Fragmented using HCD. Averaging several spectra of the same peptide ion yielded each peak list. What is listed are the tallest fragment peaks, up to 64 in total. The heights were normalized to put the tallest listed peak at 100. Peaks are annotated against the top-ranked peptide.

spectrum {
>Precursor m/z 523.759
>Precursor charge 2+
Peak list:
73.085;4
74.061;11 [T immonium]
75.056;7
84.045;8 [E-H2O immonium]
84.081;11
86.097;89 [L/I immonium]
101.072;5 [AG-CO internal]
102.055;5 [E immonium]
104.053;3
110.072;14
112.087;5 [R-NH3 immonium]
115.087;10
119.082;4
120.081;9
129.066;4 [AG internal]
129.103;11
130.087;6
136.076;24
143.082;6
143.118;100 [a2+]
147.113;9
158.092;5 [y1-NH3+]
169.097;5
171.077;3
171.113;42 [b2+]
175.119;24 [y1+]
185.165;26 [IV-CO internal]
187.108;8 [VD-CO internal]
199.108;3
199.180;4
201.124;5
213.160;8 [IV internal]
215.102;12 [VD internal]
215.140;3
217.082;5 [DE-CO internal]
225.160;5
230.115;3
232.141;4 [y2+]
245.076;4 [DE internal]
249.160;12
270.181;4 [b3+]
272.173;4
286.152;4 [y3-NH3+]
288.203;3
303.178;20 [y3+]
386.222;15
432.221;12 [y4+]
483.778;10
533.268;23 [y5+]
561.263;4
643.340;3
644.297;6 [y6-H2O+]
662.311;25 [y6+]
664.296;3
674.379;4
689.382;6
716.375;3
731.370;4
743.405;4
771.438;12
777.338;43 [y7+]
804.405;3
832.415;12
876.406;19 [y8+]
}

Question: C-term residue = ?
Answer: R (arginine).

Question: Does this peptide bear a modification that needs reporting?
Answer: No, there is none to report.

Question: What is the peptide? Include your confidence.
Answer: GIVDETEAGR 99%

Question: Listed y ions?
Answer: y1, y2, y3, y4, y5, y6, y7 and y8.

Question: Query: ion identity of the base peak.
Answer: m/z 143.118 = a2+; the first 2 residues (GI), charge 1+, minus CO.

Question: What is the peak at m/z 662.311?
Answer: At m/z 662.311 the ion is y6+, which denotes the last 6 residues (ETEAGR), charge 1+.

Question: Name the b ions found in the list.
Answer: b2 and b3.